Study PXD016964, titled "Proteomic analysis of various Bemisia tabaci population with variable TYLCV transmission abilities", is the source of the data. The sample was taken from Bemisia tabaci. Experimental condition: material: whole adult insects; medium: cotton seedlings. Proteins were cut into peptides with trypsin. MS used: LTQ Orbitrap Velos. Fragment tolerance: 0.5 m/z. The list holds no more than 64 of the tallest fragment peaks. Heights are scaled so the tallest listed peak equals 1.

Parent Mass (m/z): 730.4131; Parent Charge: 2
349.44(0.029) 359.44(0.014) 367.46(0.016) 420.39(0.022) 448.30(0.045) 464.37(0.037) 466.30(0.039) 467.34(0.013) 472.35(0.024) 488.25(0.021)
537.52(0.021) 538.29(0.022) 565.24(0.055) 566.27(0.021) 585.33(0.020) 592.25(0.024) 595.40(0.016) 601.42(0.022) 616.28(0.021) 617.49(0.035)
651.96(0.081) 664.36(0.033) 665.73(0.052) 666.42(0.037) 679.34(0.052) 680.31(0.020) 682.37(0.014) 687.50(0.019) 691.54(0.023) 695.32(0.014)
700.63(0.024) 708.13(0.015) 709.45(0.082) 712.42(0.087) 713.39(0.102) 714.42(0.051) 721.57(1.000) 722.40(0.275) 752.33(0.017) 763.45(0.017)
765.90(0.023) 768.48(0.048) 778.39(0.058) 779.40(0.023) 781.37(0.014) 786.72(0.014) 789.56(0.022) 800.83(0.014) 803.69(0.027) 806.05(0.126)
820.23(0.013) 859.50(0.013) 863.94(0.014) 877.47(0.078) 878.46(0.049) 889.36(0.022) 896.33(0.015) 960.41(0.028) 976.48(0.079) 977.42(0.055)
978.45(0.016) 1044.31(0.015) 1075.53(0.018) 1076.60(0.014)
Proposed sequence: EPGTVVVVSKPGYK
Probability correct: 99%
Next best: none
Elemental formula: C67H110N16O20; Calculated monoisotopic mass: 1458.8082 Da; Bonds covered: 5 of 13; Taxon: Bemisia tabaci
Assigned peaks:
mz,ion
466.30,b5-H2O
467.34,b5-H2O 13C
565.24,b6-H2O
592.25,y5
664.36,b7-H2O
679.34,y6
680.31,y6 13C
682.37,b7
721.57,p-H2O^2
778.39,y7
779.40,y7 13C
877.47,y8
878.46,y8 13C
976.48,y9
977.42,y9 13C